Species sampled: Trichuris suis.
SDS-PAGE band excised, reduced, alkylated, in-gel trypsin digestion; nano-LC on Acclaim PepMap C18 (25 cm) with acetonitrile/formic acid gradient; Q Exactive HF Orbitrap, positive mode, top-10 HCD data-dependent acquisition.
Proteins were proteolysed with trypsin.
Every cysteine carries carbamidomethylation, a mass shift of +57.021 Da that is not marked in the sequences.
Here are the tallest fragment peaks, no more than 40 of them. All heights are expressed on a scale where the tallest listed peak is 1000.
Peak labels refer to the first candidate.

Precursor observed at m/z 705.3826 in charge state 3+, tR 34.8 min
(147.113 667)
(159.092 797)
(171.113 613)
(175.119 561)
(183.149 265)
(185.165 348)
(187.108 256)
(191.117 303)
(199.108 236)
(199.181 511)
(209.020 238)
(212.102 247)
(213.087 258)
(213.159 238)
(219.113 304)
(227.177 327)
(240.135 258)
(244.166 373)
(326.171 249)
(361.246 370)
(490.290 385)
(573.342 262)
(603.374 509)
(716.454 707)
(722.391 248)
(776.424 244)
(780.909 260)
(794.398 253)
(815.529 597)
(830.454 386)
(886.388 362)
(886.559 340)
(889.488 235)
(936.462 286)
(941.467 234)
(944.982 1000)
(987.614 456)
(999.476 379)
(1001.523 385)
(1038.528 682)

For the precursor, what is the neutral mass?
The expression (m/z − 1.00728) × 3 evaluates to 2113.126 Da.

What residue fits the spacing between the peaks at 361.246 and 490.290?
gap=129.044; residue=glutamate (E); residue mass=129.043

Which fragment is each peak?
{"147.113": "y1", "171.113": "b2", "361.246": "y3", "490.290": "y4", "603.374": "y5", "716.454": "y6", "815.529": "y7", "886.388": "b8", "886.559": "y8", "987.614": "y9", "999.476": "b9"}

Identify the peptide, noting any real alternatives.
* VAGCLHM(ox)TIQTAVLIETLK, 99%

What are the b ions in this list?
b2, b8 and b9.

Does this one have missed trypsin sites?
Zero.